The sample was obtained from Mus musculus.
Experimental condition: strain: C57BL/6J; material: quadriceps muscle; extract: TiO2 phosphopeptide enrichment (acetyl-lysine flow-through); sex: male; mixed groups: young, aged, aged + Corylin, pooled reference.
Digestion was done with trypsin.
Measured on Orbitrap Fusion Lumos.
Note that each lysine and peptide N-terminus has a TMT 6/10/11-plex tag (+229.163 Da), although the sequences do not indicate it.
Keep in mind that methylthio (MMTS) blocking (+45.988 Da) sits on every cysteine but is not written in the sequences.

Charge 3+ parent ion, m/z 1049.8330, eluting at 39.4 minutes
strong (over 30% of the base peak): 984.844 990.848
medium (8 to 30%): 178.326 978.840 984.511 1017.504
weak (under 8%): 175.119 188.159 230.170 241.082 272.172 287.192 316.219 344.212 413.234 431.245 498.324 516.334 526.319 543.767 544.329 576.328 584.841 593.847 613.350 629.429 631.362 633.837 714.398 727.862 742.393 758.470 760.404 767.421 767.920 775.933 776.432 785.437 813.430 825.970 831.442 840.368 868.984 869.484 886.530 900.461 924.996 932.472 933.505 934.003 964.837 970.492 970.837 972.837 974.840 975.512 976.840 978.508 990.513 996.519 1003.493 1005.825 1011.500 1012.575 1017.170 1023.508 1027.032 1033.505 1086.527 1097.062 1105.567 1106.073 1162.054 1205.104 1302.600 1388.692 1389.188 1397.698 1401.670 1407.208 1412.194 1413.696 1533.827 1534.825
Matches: {"GGSISEAS(+79.97)GEESVPLGDRGS(+79.97)QEKPR": "95%"}
Modifications: phosphorylation on S8 and phosphorylation on S20 | Elemental formula: C118[13C]8H211N35[15N]2O52P2 | Error: +2.7 ppm | Share of listed intensity explained: 22% | Backbone bonds with an ion: 12 of 24 | From protein: Junctional sarcoplasmic reticulum protein 1 (Jsrp1, Q3MI48) | Residues: 221-245 | Protein's organism: Mus musculus | Order not shown by the fragments: S8-S20
Ions assigned: [(175.119, "y1 +R"), (272.172, "y2 +P"), (629.429, "y3 +K"), (758.470, "y4 +E"), (886.530, "y5 +Q"), (287.192, "b1 +G"), (344.212, "b2 +G"), (431.245, "b3 +S"), (544.329, "b4 +I"), (631.362, "b5 +S"), (760.404, "b6 +E"), (831.442, "b7 +A"), (1012.575, "y7-H3PO4"), (584.841, "y8-H3PO4(2+)"), (775.933, "y12-H3PO4(2+)"), (868.984, "y14-H3PO4(2+)"), (933.505, "y15-H3PO4(2+)"), (413.234, "b3-H2O"), (526.319, "b4-H2O"), (613.350, "b5-H2O"), (742.393, "b6-H2O"), (813.430, "b7-H2O"), (900.461, "b8-H3PO4"), (1086.527, "b10-H3PO4"), (1401.670, "b13-H3PO4"), (316.219, "a2"), (516.334, "a4"), (1017.170, "precursor-H3PO4(3+)"), (230.170, "tag ion"), (869.484, "y14-H3PO4(2+) iso1"), (934.003, "y15-H3PO4(2+) iso1")]